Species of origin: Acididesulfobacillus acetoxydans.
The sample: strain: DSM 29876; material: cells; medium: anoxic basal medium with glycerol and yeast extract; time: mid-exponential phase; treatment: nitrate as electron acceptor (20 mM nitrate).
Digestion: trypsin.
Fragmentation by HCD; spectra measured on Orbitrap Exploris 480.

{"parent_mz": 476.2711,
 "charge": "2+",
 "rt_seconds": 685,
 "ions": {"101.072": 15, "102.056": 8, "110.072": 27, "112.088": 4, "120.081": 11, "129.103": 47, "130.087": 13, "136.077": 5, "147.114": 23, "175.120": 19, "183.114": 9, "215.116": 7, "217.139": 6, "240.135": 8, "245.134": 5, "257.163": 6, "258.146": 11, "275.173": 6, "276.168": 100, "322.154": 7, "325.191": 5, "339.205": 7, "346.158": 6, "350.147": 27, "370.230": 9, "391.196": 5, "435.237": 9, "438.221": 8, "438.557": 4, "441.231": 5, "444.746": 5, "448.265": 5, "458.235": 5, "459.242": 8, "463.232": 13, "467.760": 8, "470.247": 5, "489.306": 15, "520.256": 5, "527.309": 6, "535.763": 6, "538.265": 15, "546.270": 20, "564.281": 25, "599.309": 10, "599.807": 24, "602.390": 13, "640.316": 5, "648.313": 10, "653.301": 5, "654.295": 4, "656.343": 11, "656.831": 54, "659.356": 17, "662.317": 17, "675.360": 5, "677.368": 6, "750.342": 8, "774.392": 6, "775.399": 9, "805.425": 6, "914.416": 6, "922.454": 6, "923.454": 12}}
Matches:
1. [Gln->pyro-Glu]-QTHLTIQK (confidence 99%)
Intensity explained: 41%
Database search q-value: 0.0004
Taxon: Acididesulfobacillus acetoxydans
Measured neutral mass: 950.528 Da
Fragment ions:
| m/z | ion |
|---|---|
| 101.07 | Q immonium |
| 110.07 | H immonium |
| 129.10 | y1-18 |
| 130.09 | y1-17 |
| 147.11 | y1 |
| 257.16 | y2-18 |
| 258.15 | y2-17 |
| 275.17 | y2 |
| 322.15 | a3 |
| 350.15 | b3 |
| 370.23 | y6^2+ |
| 435.24 | a4 |
| 463.23 | b4 |
| 467.76 | precursor-17^2+ |
| 489.31 | y4 |
| 546.27 | b5-18 |
| 564.28 | b5 |
| 602.39 | y5 |
| 659.36 | b6-18 |
| 677.37 | b6 |
| 805.43 | b7 |